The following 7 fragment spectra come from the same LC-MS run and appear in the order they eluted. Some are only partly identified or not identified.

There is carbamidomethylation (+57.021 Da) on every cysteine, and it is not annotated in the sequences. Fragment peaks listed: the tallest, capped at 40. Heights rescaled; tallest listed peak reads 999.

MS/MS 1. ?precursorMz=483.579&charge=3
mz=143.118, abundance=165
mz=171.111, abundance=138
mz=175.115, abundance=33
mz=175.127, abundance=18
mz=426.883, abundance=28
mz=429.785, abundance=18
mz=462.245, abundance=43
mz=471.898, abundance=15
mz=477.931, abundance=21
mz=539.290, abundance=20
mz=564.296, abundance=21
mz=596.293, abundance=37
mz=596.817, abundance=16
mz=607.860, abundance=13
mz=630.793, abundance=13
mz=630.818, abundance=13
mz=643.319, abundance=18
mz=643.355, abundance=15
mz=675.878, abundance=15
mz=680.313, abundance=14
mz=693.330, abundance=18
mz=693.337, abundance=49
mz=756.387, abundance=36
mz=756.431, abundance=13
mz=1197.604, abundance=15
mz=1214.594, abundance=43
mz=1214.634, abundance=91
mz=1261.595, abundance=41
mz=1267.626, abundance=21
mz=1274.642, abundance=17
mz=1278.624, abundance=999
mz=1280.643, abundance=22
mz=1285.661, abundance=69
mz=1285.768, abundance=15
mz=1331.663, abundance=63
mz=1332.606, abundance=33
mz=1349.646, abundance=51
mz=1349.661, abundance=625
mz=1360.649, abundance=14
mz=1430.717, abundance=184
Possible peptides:
1) VASNLRDEM(ox)NKR | high, 90%
Calculated mass: 1447.7202 Da
Bond coverage: 5 of 11
Precursor neutral mass: 1447.715 Da
Fragment assignments:
mz=143.118, abundance=165, id=a2+
mz=171.111, abundance=138, id=b2+
mz=175.115, abundance=33, id=?
mz=175.127, abundance=18, id=?
mz=426.883, abundance=28, id=?
mz=429.785, abundance=18, id=?
mz=462.245, abundance=43, id=p-CH4SO+++
mz=471.898, abundance=15, id=?
mz=477.931, abundance=21, id=?
mz=539.290, abundance=20, id=?
mz=564.296, abundance=21, id=y4+
mz=596.293, abundance=37, id=y9++
mz=596.817, abundance=16, id=?
mz=607.860, abundance=13, id=?
mz=630.793, abundance=13, id=?
mz=630.818, abundance=13, id=y10-H2O++
mz=643.319, abundance=18, id=?
mz=643.355, abundance=15, id=?
mz=675.878, abundance=15, id=?
mz=680.313, abundance=14, id=?
mz=693.330, abundance=18, id=?
mz=693.337, abundance=49, id=y5+
mz=756.387, abundance=36, id=b7+
mz=756.431, abundance=13, id=?
mz=1197.604, abundance=15, id=?
mz=1214.594, abundance=43, id=?
mz=1214.634, abundance=91, id=?
mz=1261.595, abundance=41, id=y10-NH3+
mz=1267.626, abundance=21, id=?
mz=1274.642, abundance=17, id=?
mz=1278.624, abundance=999, id=y10+
mz=1280.643, abundance=22, id=?
mz=1285.661, abundance=69, id=y11-CH4SO+
mz=1285.768, abundance=15, id=?
mz=1331.663, abundance=63, id=y11-H2O+
mz=1332.606, abundance=33, id=y11-NH3+
mz=1349.646, abundance=51, id=?
mz=1349.661, abundance=625, id=y11+
mz=1360.649, abundance=14, id=?
mz=1430.717, abundance=184, id=?

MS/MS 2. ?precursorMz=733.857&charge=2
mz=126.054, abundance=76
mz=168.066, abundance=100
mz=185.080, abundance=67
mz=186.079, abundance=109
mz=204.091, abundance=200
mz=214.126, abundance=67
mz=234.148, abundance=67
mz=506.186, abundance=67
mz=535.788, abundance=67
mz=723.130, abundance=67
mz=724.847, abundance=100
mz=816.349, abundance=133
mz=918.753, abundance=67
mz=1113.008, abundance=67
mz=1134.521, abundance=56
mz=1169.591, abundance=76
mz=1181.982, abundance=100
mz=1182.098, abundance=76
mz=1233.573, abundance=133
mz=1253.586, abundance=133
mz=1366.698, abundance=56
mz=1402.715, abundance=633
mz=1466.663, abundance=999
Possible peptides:
1) GRPCQITSM(ox)SVSK | high, 90%
Calculated mass: 1465.7017 Da
Bond coverage: 3 of 12
Precursor neutral mass: 1465.699 Da
Fragment assignments:
mz=126.054, abundance=76, id=?
mz=168.066, abundance=100, id=?
mz=185.080, abundance=67, id=?
mz=186.079, abundance=109, id=?
mz=204.091, abundance=200, id=?
mz=214.126, abundance=67, id=b2+
mz=234.148, abundance=67, id=y2+
mz=506.186, abundance=67, id=?
mz=535.788, abundance=67, id=?
mz=723.130, abundance=67, id=?
mz=724.847, abundance=100, id=p-H2O++
mz=816.349, abundance=133, id=?
mz=918.753, abundance=67, id=?
mz=1113.008, abundance=67, id=?
mz=1134.521, abundance=56, id=b10+
mz=1169.591, abundance=76, id=?
mz=1181.982, abundance=100, id=?
mz=1182.098, abundance=76, id=?
mz=1233.573, abundance=133, id=b11+
mz=1253.586, abundance=133, id=y11+
mz=1366.698, abundance=56, id=?
mz=1402.715, abundance=633, id=?
mz=1466.663, abundance=999, id=?

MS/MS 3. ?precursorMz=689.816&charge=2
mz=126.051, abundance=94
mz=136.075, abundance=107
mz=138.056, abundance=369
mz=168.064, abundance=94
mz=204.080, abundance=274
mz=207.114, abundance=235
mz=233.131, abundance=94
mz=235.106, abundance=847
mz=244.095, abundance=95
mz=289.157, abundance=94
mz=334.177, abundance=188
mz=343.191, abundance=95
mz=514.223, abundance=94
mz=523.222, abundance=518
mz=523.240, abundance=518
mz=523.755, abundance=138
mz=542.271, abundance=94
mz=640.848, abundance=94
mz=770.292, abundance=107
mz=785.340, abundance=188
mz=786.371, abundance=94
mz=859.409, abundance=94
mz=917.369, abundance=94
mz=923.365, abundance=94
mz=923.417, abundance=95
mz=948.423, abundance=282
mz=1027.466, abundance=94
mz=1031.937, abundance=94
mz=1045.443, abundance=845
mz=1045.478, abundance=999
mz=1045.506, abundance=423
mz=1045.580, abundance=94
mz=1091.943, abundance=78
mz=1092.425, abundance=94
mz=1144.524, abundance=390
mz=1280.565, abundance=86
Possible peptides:
1) AYVPYGGEEHEK | high, 90%
Calculated mass: 1377.6201 Da
Bond coverage: 4 of 11
Precursor neutral mass: 1377.617 Da
Fragment assignments:
mz=126.051, abundance=94, id=?
mz=136.075, abundance=107, id=immonium Y
mz=138.056, abundance=369, id=?
mz=168.064, abundance=94, id=?
mz=204.080, abundance=274, id=?
mz=207.114, abundance=235, id=a2+
mz=233.131, abundance=94, id=?
mz=235.106, abundance=847, id=b2+
mz=244.095, abundance=95, id=?
mz=289.157, abundance=94, id=?
mz=334.177, abundance=188, id=b3+
mz=343.191, abundance=95, id=?
mz=514.223, abundance=94, id=y9-H2O++
mz=523.222, abundance=518, id=?
mz=523.240, abundance=518, id=y9++
mz=523.755, abundance=138, id=?
mz=542.271, abundance=94, id=?
mz=640.848, abundance=94, id=?
mz=770.292, abundance=107, id=?
mz=785.340, abundance=188, id=y7+
mz=786.371, abundance=94, id=?
mz=859.409, abundance=94, id=?
mz=917.369, abundance=94, id=?
mz=923.365, abundance=94, id=?
mz=923.417, abundance=95, id=?
mz=948.423, abundance=282, id=y8+
mz=1027.466, abundance=94, id=y9-H2O+
mz=1031.937, abundance=94, id=?
mz=1045.443, abundance=845, id=y9+
mz=1045.478, abundance=999, id=?
mz=1045.506, abundance=423, id=?
mz=1045.580, abundance=94, id=?
mz=1091.943, abundance=78, id=?
mz=1092.425, abundance=94, id=?
mz=1144.524, abundance=390, id=y10+
mz=1280.565, abundance=86, id=?

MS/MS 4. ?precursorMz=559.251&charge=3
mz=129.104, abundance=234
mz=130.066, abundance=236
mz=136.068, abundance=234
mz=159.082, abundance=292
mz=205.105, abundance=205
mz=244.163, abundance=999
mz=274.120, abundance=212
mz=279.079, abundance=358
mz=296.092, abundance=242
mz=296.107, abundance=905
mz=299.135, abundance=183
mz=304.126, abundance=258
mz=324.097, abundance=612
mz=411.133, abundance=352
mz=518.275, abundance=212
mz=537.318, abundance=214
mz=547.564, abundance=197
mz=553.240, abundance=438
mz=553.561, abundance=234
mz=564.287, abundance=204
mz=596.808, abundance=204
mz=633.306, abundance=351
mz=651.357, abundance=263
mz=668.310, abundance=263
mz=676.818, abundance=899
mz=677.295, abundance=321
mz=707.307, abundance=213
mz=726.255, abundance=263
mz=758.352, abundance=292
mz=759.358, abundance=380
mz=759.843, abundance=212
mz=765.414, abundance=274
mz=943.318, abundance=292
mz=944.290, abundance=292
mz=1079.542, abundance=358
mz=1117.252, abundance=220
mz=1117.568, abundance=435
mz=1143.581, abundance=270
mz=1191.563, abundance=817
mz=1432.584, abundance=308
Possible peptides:
1) CYSWENANNGHVPK | very high, 99%
Calculated mass: 1674.7209 Da
Bond coverage: 9 of 13
Precursor neutral mass: 1674.731 Da
Fragment assignments:
mz=129.104, abundance=234, id=y1-H2O+
mz=130.066, abundance=236, id=?
mz=136.068, abundance=234, id=?
mz=159.082, abundance=292, id=?
mz=205.105, abundance=205, id=?
mz=244.163, abundance=999, id=y2+
mz=274.120, abundance=212, id=int SW
mz=279.079, abundance=358, id=?
mz=296.092, abundance=242, id=?
mz=296.107, abundance=905, id=a2+
mz=299.135, abundance=183, id=?
mz=304.126, abundance=258, id=?
mz=324.097, abundance=612, id=b2+
mz=411.133, abundance=352, id=b3+
mz=518.275, abundance=212, id=?
mz=537.318, abundance=214, id=y5+
mz=547.564, abundance=197, id=?
mz=553.240, abundance=438, id=p-H2O+++
mz=553.561, abundance=234, id=p-NH3+++
mz=564.287, abundance=204, id=?
mz=596.808, abundance=204, id=?
mz=633.306, abundance=351, id=y11++
mz=651.357, abundance=263, id=y6+
mz=668.310, abundance=263, id=y12-NH3++
mz=676.818, abundance=899, id=y12++
mz=677.295, abundance=321, id=?
mz=707.307, abundance=213, id=?
mz=726.255, abundance=263, id=b5+
mz=758.352, abundance=292, id=y13++
mz=759.358, abundance=380, id=?
mz=759.843, abundance=212, id=?
mz=765.414, abundance=274, id=y7+
mz=943.318, abundance=292, id=?
mz=944.290, abundance=292, id=?
mz=1079.542, abundance=358, id=y10+
mz=1117.252, abundance=220, id=?
mz=1117.568, abundance=435, id=?
mz=1143.581, abundance=270, id=?
mz=1191.563, abundance=817, id=?
mz=1432.584, abundance=308, id=b12+

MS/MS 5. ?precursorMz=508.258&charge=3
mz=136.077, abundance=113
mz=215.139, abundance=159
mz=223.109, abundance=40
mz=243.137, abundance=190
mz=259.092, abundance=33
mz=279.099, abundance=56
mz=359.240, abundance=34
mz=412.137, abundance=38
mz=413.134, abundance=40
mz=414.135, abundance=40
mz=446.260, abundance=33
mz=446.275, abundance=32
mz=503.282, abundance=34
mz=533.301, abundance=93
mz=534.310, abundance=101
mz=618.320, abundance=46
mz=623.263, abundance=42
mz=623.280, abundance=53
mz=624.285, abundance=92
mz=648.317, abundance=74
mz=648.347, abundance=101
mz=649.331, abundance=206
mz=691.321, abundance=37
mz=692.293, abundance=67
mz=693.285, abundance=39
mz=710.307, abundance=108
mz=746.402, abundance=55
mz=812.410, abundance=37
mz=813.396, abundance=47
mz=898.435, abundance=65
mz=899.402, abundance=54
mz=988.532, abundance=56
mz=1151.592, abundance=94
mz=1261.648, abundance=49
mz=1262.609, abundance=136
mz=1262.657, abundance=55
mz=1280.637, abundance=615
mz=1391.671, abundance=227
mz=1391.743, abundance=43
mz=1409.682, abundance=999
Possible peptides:
1) IEEYLEKDGLGEK | very high, 99%
Calculated mass: 1521.7563 Da
Bond coverage: 8 of 12
Precursor neutral mass: 1521.752 Da
Fragment assignments:
mz=136.077, abundance=113, id=immonium Y
mz=215.139, abundance=159, id=a2+
mz=223.109, abundance=40, id=?
mz=243.137, abundance=190, id=b2+
mz=259.092, abundance=33, id=int EE
mz=279.099, abundance=56, id=?
mz=359.240, abundance=34, id=?
mz=412.137, abundance=38, id=?
mz=413.134, abundance=40, id=?
mz=414.135, abundance=40, id=?
mz=446.260, abundance=33, id=y4+
mz=446.275, abundance=32, id=?
mz=503.282, abundance=34, id=y5+
mz=533.301, abundance=93, id=?
mz=534.310, abundance=101, id=?
mz=618.320, abundance=46, id=?
mz=623.263, abundance=42, id=?
mz=623.280, abundance=53, id=?
mz=624.285, abundance=92, id=?
mz=648.317, abundance=74, id=b5+
mz=648.347, abundance=101, id=?
mz=649.331, abundance=206, id=?
mz=691.321, abundance=37, id=?
mz=692.293, abundance=67, id=?
mz=693.285, abundance=39, id=?
mz=710.307, abundance=108, id=?
mz=746.402, abundance=55, id=y7+
mz=812.410, abundance=37, id=?
mz=813.396, abundance=47, id=?
mz=898.435, abundance=65, id=?
mz=899.402, abundance=54, id=?
mz=988.532, abundance=56, id=y9+
mz=1151.592, abundance=94, id=y10+
mz=1261.648, abundance=49, id=?
mz=1262.609, abundance=136, id=y11-H2O+
mz=1262.657, abundance=55, id=?
mz=1280.637, abundance=615, id=y11+
mz=1391.671, abundance=227, id=y12-H2O+
mz=1391.743, abundance=43, id=?
mz=1409.682, abundance=999, id=y12+

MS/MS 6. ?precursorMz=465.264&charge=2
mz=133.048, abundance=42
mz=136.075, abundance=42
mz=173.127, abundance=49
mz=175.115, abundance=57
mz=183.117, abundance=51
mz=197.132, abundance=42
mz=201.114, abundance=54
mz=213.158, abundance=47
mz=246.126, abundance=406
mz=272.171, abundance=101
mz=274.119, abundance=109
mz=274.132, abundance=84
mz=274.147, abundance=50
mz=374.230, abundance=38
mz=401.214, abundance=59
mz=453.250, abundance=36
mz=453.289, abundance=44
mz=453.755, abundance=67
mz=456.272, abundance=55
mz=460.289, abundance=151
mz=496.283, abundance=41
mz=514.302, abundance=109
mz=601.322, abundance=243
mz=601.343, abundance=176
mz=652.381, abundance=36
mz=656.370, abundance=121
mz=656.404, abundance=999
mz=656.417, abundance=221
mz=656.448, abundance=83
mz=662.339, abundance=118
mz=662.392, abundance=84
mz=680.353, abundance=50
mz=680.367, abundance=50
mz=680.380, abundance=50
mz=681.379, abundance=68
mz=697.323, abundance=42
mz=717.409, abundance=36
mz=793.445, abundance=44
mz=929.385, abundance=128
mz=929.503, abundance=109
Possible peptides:
1) CLPVSVVR | moderate, 70%
2) none of these | very low, 30%
Precursor neutral mass: 928.513 Da
Fragment assignments:
mz=133.048, abundance=42, id=?
mz=136.075, abundance=42, id=?
mz=173.127, abundance=49, id=?
mz=175.115, abundance=57, id=?
mz=183.117, abundance=51, id=?
mz=197.132, abundance=42, id=?
mz=201.114, abundance=54, id=?
mz=213.158, abundance=47, id=?
mz=246.126, abundance=406, id=a2+
mz=272.171, abundance=101, id=?
mz=274.119, abundance=109, id=b2+
mz=274.132, abundance=84, id=?
mz=274.147, abundance=50, id=?
mz=374.230, abundance=38, id=?
mz=401.214, abundance=59, id=?
mz=453.250, abundance=36, id=?
mz=453.289, abundance=44, id=?
mz=453.755, abundance=67, id=?
mz=456.272, abundance=55, id=?
mz=460.289, abundance=151, id=y4+
mz=496.283, abundance=41, id=?
mz=514.302, abundance=109, id=?
mz=601.322, abundance=243, id=?
mz=601.343, abundance=176, id=?
mz=652.381, abundance=36, id=?
mz=656.370, abundance=121, id=?
mz=656.404, abundance=999, id=y6+
mz=656.417, abundance=221, id=?
mz=656.448, abundance=83, id=?
mz=662.339, abundance=118, id=?
mz=662.392, abundance=84, id=?
mz=680.353, abundance=50, id=?
mz=680.367, abundance=50, id=?
mz=680.380, abundance=50, id=?
mz=681.379, abundance=68, id=?
mz=697.323, abundance=42, id=?
mz=717.409, abundance=36, id=?
mz=793.445, abundance=44, id=?
mz=929.385, abundance=128, id=?
mz=929.503, abundance=109, id=?

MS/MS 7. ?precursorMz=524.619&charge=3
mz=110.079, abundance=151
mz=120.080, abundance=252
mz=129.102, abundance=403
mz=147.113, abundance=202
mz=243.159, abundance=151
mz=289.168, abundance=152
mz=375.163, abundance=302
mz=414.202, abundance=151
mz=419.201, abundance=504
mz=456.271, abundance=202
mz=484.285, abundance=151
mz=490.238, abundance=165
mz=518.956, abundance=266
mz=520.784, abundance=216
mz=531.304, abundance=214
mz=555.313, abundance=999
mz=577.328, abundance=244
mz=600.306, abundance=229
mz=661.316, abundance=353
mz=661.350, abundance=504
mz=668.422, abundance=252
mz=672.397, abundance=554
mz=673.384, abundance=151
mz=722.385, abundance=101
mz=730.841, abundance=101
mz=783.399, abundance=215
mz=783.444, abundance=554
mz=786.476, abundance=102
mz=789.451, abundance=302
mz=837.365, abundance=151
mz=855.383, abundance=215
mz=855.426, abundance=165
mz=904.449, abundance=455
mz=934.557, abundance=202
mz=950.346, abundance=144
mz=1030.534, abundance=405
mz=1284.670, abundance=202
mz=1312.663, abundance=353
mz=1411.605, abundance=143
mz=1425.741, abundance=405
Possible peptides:
1) RFDLEKDIASHIK | very high, 99%
Calculated mass: 1570.8467 Da
Bond coverage: 8 of 12
Precursor neutral mass: 1570.835 Da
Fragment assignments:
mz=110.079, abundance=151, id=?
mz=120.080, abundance=252, id=immonium F
mz=129.102, abundance=403, id=y1-H2O+
mz=147.113, abundance=202, id=y1+
mz=243.159, abundance=151, id=?
mz=289.168, abundance=152, id=?
mz=375.163, abundance=302, id=?
mz=414.202, abundance=151, id=?
mz=419.201, abundance=504, id=b3+
mz=456.271, abundance=202, id=y8++
mz=484.285, abundance=151, id=y4+
mz=490.238, abundance=165, id=?
mz=518.956, abundance=266, id=p-NH3+++
mz=520.784, abundance=216, id=y9++
mz=531.304, abundance=214, id=?
mz=555.313, abundance=999, id=?
mz=577.328, abundance=244, id=y10++
mz=600.306, abundance=229, id=?
mz=661.316, abundance=353, id=?
mz=661.350, abundance=504, id=?
mz=668.422, abundance=252, id=?
mz=672.397, abundance=554, id=?
mz=673.384, abundance=151, id=?
mz=722.385, abundance=101, id=?
mz=730.841, abundance=101, id=?
mz=783.399, abundance=215, id=?
mz=783.444, abundance=554, id=y7+
mz=786.476, abundance=102, id=?
mz=789.451, abundance=302, id=?
mz=837.365, abundance=151, id=?
mz=855.383, abundance=215, id=?
mz=855.426, abundance=165, id=?
mz=904.449, abundance=455, id=b7+
mz=934.557, abundance=202, id=?
mz=950.346, abundance=144, id=?
mz=1030.534, abundance=405, id=?
mz=1284.670, abundance=202, id=a11+
mz=1312.663, abundance=353, id=b11+
mz=1411.605, abundance=143, id=?
mz=1425.741, abundance=405, id=b12+

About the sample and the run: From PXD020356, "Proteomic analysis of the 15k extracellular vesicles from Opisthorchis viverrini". The sample was sourced from Opisthorchis viverrini. The study characterises the proteome of the larger extracellular vesicles (microvesicles pelleting at 15,000 g) released by the liver fluke Opisthorchis viverrini. Vesicles were split into surface-exposed peptides, luminal cargo and membrane-associated proteins, and each fraction was analysed by LC-MS/MS. Sample details: material: extracellular vesicles pelleting at 15,000 g (microvesicles); extract: EV cargo (luminal) proteins. Proteins were cut into peptides with trypsin. Acquired on TripleTOF 6600.